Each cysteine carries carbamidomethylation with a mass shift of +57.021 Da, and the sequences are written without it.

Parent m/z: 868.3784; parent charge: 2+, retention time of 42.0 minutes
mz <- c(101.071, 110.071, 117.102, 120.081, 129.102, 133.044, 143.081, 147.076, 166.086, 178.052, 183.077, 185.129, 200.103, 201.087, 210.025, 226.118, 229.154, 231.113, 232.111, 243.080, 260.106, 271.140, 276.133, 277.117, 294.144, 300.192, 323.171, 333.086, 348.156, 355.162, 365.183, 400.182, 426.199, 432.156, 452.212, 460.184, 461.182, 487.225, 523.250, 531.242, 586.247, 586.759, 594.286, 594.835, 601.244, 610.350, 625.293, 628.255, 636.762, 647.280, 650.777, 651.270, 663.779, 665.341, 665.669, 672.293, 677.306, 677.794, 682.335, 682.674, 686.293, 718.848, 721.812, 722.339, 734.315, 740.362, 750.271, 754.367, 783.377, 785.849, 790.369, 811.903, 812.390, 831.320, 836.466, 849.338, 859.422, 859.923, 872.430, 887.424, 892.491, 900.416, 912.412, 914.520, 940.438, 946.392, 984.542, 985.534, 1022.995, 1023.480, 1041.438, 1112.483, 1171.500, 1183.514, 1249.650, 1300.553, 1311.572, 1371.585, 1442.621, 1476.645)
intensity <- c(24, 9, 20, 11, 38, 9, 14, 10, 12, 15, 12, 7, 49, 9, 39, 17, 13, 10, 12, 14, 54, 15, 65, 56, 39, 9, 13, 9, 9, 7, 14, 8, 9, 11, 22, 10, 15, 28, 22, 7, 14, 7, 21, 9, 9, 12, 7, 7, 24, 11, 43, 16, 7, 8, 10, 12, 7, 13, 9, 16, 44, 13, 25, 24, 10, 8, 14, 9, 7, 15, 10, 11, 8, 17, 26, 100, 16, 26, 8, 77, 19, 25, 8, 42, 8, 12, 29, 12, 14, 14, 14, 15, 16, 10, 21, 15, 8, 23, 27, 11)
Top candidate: VCGDSKSDPPQEAAQF
Probability correct: 99%
Next best: none in contention
Mods: only the fixed ones
Share of listed intensity explained: 50%
Protein's organism: Homo sapiens
Neutral mass: 1734.742 Da
Cleavage: one end was not made by the enzyme
Order taken from the database: V1-C2, G3-D4, S5-K6, P10-Q11
Labelled peaks: b8 = 849.338 | y8 = 887.424 | y2-H2O = 276.133 | y2-NH3 = 277.117 | b2 = 260.106 | b13++ = 686.293 | b12++ = 650.777 | y2 = 294.144 | b14 = 1442.621 | b14++ = 721.812 | immonium Q = 101.071 | b13 = 1371.585 | PPQE internal = 452.212 | PPQEA internal = 523.250 | PPQEAA internal = 594.286 | b8-H2O = 831.320 | b11 = 1171.500 | b12 = 1300.553 | b15++ = 785.849 | AAQ internal = 271.140 | b11++ = 586.247 | y3 = 365.183 | PPQ internal = 323.171 | a2 = 232.111 | y1 = 166.086 | b9 = 946.392 | y14 = 1476.645 | b4 = 432.156 | b6 = 647.280 | immonium F = 120.081 | b7 = 734.315 | y7 = 790.369 | y3-NH3 = 348.156 | CGD internal = 333.086 | PQEA internal = 426.199 | immonium C(cam) = 133.044 | QEAA internal = 400.182 | PQEAAQ internal = 625.293 | PQE internal = 355.162

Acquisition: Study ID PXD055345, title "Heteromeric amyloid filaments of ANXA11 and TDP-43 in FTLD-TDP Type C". Taxon: Homo sapiens. Sample details: material: prefrontal cortex, sarkosyl-insoluble filament extract; clinical group: FTLD-TDP type C; extract: sarkosyl-insoluble, chymotrypsin digest; fraction: 1. The digestion used chymotrypsin. Run on Q Exactive Plus, fragmented with HCD.